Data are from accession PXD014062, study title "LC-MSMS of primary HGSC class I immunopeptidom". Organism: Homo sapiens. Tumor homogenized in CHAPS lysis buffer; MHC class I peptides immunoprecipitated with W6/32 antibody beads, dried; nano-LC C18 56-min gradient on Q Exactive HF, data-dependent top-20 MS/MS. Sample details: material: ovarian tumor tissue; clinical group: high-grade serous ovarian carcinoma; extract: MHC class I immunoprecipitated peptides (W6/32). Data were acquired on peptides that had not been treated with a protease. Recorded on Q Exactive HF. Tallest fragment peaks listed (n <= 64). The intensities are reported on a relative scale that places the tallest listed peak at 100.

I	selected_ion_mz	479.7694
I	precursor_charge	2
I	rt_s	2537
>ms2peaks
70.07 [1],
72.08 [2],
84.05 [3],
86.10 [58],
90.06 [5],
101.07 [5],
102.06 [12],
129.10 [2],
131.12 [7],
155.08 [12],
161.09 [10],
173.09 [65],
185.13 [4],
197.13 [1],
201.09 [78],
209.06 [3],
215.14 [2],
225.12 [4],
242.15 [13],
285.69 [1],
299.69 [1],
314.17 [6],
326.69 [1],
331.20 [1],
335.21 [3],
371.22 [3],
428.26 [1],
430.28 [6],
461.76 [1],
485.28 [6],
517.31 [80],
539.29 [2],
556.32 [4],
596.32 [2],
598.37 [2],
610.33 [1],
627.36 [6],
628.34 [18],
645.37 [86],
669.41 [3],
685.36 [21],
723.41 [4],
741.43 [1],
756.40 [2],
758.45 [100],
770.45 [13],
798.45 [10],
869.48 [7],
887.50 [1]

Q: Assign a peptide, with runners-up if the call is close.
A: {"AELQSRLAA": 0.99}

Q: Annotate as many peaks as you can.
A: Imm-E-H2O at 84.05; Imm-L/I at 86.10; y1+ at 90.06; Imm-Q at 101.07; Imm-E at 102.06; y2+ at 161.09; a2+ at 173.09; int(LA) at 185.13; b2+ at 201.09; int(LQ) at 242.15; b3+ at 314.17; y7-NH3++ at 371.22; int(SRLA) at 428.26; y4+ at 430.28; int(LQSR) at 485.28; y5+ at 517.31; y6-H2O+ at 627.36; y6-NH3+ at 628.34; y6+ at 645.37; b6+ at 685.36; y7-NH3+ at 741.43; y7+ at 758.45; a7+ at 770.45; b7+ at 798.45; b8+ at 869.48; y8+ at 887.50